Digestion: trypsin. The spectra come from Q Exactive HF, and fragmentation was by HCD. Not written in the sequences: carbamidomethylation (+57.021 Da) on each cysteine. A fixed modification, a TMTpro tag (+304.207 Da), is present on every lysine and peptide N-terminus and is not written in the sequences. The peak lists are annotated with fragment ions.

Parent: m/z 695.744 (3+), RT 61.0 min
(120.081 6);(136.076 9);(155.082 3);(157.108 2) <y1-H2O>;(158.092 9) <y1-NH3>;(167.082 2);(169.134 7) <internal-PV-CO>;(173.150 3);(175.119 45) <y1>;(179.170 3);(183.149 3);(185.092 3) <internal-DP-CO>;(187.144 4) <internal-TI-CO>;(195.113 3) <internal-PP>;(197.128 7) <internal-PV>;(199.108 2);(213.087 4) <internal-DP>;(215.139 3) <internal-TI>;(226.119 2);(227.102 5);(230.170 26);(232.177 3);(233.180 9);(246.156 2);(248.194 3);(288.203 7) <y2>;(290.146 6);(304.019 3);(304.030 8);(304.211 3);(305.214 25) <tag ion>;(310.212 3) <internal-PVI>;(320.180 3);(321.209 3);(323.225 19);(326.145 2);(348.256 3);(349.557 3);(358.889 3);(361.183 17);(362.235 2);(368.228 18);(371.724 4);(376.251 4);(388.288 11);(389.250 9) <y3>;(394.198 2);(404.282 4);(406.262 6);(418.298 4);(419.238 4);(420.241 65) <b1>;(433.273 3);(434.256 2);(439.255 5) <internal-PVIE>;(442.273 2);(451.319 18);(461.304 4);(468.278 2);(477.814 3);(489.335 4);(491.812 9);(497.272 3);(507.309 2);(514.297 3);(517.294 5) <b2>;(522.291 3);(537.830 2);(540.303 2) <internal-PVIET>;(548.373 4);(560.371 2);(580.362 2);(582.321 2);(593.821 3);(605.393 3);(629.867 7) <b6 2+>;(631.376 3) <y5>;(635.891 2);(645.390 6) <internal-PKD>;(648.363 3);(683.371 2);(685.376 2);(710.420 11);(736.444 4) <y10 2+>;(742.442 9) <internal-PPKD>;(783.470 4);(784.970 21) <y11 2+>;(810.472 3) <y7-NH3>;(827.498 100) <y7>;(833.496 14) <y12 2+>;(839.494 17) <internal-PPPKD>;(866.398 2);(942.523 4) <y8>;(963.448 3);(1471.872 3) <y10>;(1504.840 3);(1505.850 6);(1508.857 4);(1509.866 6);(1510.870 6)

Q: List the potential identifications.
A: {"DPPPKDPVIETIR": "99%"}